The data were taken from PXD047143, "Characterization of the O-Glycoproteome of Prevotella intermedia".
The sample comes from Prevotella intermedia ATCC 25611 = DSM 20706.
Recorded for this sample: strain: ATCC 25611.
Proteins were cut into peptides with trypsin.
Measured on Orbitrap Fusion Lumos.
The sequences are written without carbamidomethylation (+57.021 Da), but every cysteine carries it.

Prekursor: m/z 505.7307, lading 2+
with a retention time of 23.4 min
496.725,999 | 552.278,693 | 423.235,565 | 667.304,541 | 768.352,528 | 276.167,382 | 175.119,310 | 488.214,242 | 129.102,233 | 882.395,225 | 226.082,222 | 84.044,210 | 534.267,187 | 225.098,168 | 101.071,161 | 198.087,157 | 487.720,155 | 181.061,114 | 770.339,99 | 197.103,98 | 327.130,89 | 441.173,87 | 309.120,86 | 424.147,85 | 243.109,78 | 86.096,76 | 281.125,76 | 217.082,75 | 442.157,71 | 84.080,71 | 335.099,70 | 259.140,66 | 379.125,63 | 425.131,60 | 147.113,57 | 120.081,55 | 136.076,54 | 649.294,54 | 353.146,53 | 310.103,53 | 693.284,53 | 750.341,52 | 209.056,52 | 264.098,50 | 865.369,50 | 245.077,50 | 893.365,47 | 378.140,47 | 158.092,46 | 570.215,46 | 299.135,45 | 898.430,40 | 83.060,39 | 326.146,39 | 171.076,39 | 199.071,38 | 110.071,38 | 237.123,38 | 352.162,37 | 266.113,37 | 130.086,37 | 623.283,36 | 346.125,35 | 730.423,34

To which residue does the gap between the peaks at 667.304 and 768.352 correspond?
Here the gap is 101.048, a match for threonine (T) with its residue mass of 101.048.

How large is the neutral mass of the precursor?
It comes to 1009.447 Da, via (m/z − 1.00728) × 2.

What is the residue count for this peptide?
A total of 8 residues.

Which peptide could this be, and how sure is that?
QNTDEFTR - 99%

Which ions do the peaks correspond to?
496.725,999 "precursor-H2O(2+)" | 552.278,693 "y(4)" | 423.235,565 "y(3)" | 667.304,541 "y(5)" | 768.352,528 "y(6)" | 276.167,382 "y(2)" | 175.119,310 "y(1)" | 488.214,242 "n/a" | 129.102,233 "n/a" | 882.395,225 "y(7)" | 226.082,222 "b(2)-NH3" | 84.044,210 "imm(E-H2O)" | 534.267,187 "y(4)-H2O" | 225.098,168 "b(2)-H2O" | 101.071,161 "a(1)" | 198.087,157 "n/a" | 487.720,155 "n/a" | 181.061,114 "n/a" | 770.339,99 "n/a" | 197.103,98 "n/a" | 327.130,89 "b(3)-NH3" | 441.173,87 "b(4)-H2O" | 309.120,86 "n/a" | 424.147,85 "n/a" | 243.109,78 "b(2)" | 86.096,76 "n/a" | 281.125,76 "n/a" | 217.082,75 "internal-TD" | 442.157,71 "b(4)-NH3" | 84.080,71 "n/a" | 335.099,70 "n/a" | 259.140,66 "y(2)-NH3" | 379.125,63 "n/a" | 425.131,60 "n/a" | 147.113,57 "n/a" | 120.081,55 "imm(F)" | 136.076,54 "n/a" | 649.294,54 "y(5)-H2O" | 353.146,53 "n/a" | 310.103,53 "n/a" | 693.284,53 "n/a" | 750.341,52 "y(6)-H2O" | 209.056,52 "n/a" | 264.098,50 "n/a" | 865.369,50 "y(7)-NH3" | 245.077,50 "internal-DE" | 893.365,47 "n/a" | 378.140,47 "n/a" | 158.092,46 "y(1)-NH3" | 570.215,46 "b(5)-H2O" | 299.135,45 "n/a" | 898.430,40 "n/a" | 83.060,39 "n/a" | 326.146,39 "b(3)-H2O" | 171.076,39 "n/a" | 199.071,38 "internal-TD-H2O" | 110.071,38 "n/a" | 237.123,38 "n/a" | 352.162,37 "n/a" | 266.113,37 "n/a" | 130.086,37 "n/a" | 623.283,36 "n/a" | 346.125,35 "internal-TDE" | 730.423,34 "n/a"

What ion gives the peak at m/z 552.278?
The peak at m/z 552.278 is assigned to y(4), which represents the last 4 residues (EFTR), charge 1+.

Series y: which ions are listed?
y1, y2, y3, y4, y5, y6 and y7.